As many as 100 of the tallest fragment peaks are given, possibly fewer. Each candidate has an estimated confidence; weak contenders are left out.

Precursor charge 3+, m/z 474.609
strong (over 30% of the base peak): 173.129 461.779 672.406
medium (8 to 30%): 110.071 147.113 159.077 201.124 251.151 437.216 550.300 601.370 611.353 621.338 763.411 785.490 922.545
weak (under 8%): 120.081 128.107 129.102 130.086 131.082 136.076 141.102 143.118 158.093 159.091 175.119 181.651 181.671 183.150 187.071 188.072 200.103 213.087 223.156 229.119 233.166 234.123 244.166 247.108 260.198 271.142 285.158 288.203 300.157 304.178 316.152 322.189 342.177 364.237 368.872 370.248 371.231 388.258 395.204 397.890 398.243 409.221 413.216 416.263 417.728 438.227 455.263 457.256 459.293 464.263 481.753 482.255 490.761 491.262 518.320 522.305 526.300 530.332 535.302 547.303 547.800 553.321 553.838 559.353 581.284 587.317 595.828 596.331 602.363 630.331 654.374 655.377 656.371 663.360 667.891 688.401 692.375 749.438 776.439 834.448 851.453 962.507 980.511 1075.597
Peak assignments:
147.113: y1
260.198: y2
388.258: y3
459.293: y4
530.332: y5
601.370: y6
672.406: y7
785.490: y8
922.545: y9
461.779: y9²⁺
518.320: y10²⁺
553.838: y11²⁺
611.353: y12²⁺
667.891: y13²⁺
201.124: b2
316.152: b3
129.102: y1-H2O
130.086: y1-NH3
370.248: y3-H2O
371.231: y3-NH3
655.377: y7-NH3
173.129: a2
159.077: int(DA-CO)
187.071: int(DA)
200.103: int(AQ)
223.156: int(IH-CO)
229.119: int(LD)
251.151: int(IH)
271.142: int(AAQ)
285.158: int(AAAA)
300.157: int(LDA)
322.189: int(AIH)
342.177: int(AAAQ)
364.237: int(IHL)
437.216: int(DAIH)
110.071: Imm-H
Proposed peptide: SLDAIHLAAAAQIK, probability 0.99
Elemental formula: C63H108N18O19 | Calculated mass: 1420.8038 Da | Explained intensity: 65% | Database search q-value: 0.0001 | Protein match: Ribonuclease VapC47 (vapC47, P9WF49) | Location: 92-105 | Taxon: Mycobacterium tuberculosis | Measured neutral mass: 1420.805 Da | Residues the ladder does not order: none

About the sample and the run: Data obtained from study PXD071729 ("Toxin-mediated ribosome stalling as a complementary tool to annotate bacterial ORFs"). In terms of species, the sample is from Mycobacterium tuberculosis H37Rv. Proteolytic enzyme: trypsin. Recorded on Orbitrap Eclipse.